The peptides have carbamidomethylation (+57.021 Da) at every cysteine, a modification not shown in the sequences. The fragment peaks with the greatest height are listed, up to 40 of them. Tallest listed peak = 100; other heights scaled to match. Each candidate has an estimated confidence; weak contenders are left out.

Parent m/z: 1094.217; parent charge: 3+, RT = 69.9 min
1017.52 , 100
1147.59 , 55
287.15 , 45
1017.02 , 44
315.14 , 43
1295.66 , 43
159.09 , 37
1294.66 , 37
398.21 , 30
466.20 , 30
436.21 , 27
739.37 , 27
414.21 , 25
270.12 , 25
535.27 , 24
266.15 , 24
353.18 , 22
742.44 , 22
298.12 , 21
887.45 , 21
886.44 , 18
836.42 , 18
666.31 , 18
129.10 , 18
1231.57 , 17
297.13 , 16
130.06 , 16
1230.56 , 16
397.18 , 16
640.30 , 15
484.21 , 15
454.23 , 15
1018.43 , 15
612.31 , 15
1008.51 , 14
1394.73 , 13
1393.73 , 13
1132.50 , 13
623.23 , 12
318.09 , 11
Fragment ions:
  129.10 y1-H2O
  159.09 imm W
  266.15 int(PPA)
  287.15 a2
  297.13 b2-H2O
  298.12 b2-NH3
  315.14 b2
  318.09 int(DSD)
  353.18 int(PPAS)
  397.18 b3-NH3
  398.21 y3
  414.21 b3
  454.23 int(PPAST)
  484.21 b4-NH3
  535.27 y4
  640.30 int(PPASTW)
  666.31 y5
  836.42 y7
  1008.51 y18-NH3^2
  1017.02 y18^2
  1017.52 y18^2 isotope
  1018.43 b9-H2O
  1147.59 y10
  1230.56 b11-H2O
  1231.57 b11-H2O isotope
  1294.66 y11
  1295.66 y11 isotope
  1393.73 y12
  1394.73 y12 isotope
Peptide matches:
#1 QWVSFADSDIVPPASTWVFPTLGIMHHNK (prob. 0.90)
Chemical formula: C153H222N38O41S; Share of listed intensity explained: 78%; Cleavages seen: 10 of 28; Protein's organism: Homo sapiens

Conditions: Organism of origin: Homo sapiens. Conditions of this sample: clinical group: histologically normal; time: fetal; material: liver; extract: basic reversed-phase peptide fractionation; method: basic reversed-phase fractionation, LTQ Orbitrap Elite; fraction: 03. Fragmentation method: HCD.